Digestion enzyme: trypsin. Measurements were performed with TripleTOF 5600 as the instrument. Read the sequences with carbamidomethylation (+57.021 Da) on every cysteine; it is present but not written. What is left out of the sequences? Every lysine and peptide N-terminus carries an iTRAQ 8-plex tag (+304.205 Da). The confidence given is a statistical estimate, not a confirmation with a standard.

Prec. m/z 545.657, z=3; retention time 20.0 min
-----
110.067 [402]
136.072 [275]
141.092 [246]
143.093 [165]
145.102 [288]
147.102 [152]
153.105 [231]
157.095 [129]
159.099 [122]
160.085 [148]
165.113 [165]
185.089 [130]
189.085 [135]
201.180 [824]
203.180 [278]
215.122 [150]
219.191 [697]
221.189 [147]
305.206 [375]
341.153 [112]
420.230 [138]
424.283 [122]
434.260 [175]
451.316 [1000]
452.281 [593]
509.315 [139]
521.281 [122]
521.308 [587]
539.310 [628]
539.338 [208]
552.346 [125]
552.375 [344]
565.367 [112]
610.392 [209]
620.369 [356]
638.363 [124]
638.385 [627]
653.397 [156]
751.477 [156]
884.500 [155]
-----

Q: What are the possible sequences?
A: FSVISGSTTK, probability 0.99

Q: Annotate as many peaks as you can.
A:
mz,ion
451.316,y1
552.375,y2
884.500,y6
452.281,b1
539.310,b2
638.385,b3
751.477,b4
521.308,b2-H2O
620.369,b3-H2O
424.283,a1
610.392,a3
189.085,int ST

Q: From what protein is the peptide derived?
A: Translocon-associated protein subunit beta (Ahy_A06g029562, A0A445CTT8), residues 79 to 88 (shared; other genes: 1).

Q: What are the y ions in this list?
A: y1, y2 and y6.

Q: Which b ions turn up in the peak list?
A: b1, b2, b3 and b4.

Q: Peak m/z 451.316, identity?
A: The peak at m/z 451.316 is assigned to y1, which represents the last residue (K), charge 1+.